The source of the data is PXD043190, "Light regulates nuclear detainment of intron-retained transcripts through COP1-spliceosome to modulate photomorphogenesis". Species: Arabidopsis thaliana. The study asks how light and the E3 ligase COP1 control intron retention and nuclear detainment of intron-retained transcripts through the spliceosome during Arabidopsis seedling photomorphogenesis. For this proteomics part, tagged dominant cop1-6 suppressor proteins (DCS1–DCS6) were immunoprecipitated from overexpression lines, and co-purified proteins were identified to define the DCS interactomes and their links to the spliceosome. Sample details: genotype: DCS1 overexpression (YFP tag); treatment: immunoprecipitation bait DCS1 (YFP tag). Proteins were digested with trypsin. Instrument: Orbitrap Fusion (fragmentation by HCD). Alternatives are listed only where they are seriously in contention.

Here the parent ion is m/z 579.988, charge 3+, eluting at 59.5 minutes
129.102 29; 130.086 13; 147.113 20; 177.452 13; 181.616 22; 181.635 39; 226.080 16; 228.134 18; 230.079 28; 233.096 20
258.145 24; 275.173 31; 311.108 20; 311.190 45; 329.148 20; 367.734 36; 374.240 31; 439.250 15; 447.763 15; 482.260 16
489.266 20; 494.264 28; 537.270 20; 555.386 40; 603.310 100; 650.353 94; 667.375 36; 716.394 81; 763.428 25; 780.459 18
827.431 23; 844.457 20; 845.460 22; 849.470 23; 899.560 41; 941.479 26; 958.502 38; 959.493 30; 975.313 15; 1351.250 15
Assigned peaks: 147.113 (y1), 275.173 (y2), 374.240 (y3), 489.266 (y4), 603.310 (y5), 716.394 (y6), 844.457 (y7), 958.502 (y8), 667.375 (b6), 780.459 (b7), 447.763 (b8^2+), 129.102 (y1-18), 130.086 (y1-17), 258.145 (y2-17), 827.431 (y7-17), 941.479 (y8-17), 537.270 (b5-17), 650.353 (b6-17), 763.428 (b7-17), 439.250 (b8-17^2+), 228.134 (int. LN), 230.079 (int. ND), 329.148 (int. NDV)
Best candidate: QEKPALLNQINDVQK
Reliability: 99%
Chemical formula: C75H128N22O25
Theoretical neutral mass: 1736.9421 Da
Share of listed intensity explained: 63%
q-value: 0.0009